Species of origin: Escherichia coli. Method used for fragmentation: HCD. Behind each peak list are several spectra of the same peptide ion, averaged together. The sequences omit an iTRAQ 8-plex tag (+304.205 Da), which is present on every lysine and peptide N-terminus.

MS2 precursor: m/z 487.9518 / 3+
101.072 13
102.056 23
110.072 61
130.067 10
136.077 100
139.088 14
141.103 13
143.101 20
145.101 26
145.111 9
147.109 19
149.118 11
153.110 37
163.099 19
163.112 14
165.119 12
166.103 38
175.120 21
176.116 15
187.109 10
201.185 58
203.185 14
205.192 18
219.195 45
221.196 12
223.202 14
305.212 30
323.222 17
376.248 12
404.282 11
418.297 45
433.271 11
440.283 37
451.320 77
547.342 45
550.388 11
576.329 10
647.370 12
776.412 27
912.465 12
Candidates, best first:
1. LEYSDVK, near certain
Modifications: only the fixed ones; Chemical formula: C52[13C]14H108N14[15N]2O20; Protein's organism: Escherichia coli
Peak annotations: 102.056 is imm(E), 136.077 is imm(Y), 305.212 is intact tag, 418.297 is b1, 451.320 is y1, 547.342 is b2, 550.388 is y2, 912.465 is b5